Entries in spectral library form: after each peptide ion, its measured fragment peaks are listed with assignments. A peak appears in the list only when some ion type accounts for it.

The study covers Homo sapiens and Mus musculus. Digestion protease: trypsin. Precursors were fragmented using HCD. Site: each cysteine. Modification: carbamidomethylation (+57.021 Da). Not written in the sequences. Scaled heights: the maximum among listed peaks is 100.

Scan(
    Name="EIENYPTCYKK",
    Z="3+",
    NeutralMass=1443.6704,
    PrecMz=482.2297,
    peak_list=[(129.102,26,"y1-H2O"),(130.086,11,"y1-NH3"),(136.075,82,"imm. Y"),(147.113,22,"y1"),(171.112,6,"PT-CO internal"),(199.106,6,"PT internal"),(215.139,46,"a2"),(225.123,18,"b2-H2O"),(226.082,20,"EN-H2O internal"),(244.093,28,"EN internal"),(350.177,6,"y5++"),(359.136,6,"PTC internal"),(389.699,7,"y6-H2O++"),(398.704,56,"y6++"),(480.235,20,"y7++"),(522.200,6,"YPTC internal"),(592.774,11,"y9-H2O++"),(593.269,18,"y9-NH3++"),(598.302,14,"y4"),(601.779,7,"y9++"),(602.283,8,"y9++ M+1"),(650.297,10,"PTCYK internal"),(699.349,27,"y5"),(778.390,11,"y6-H2O"),(796.401,100,"y6"),(959.464,13,"y7")]
)
Estimated probability: 0.99